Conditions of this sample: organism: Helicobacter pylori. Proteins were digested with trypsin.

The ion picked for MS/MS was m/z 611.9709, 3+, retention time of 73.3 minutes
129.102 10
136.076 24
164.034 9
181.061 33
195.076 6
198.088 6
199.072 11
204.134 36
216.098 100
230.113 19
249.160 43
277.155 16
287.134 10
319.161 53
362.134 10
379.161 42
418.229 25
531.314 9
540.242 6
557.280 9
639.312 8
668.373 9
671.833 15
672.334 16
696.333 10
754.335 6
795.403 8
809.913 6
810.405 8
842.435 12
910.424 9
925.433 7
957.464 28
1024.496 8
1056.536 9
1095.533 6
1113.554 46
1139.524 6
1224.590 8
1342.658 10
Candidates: {"SQYLTQGVDSSHIVDGK": 0.65, "SQYITQGVDSSHIVDGK": 0.35}
Mass alone cannot separate the I and L versions.
Fragment matches (first sequence):
- b2, 216.098
- y3, 319.161
- y11, 1113.554
- int. YL-CO, 249.160
- b3, 379.161
- y2, 204.134
- y9, 957.464
- y4, 418.229
- imm(Y), 136.076
- int. TQ, 230.113
- y13++ iso1, 672.334
- int. YL, 277.155
- y13++, 671.833
- y8, 842.435
- b2-NH3, 199.072
- y13, 1342.658
- b3-NH3, 362.134
- y1-H2O, 129.102
- int. TQG, 287.134
- y11++, 557.280
- y6, 668.373
- y5, 531.314
- y10, 1056.536
- y12-NH3, 1224.590
- y15++, 809.913
- b2-H2O, 198.088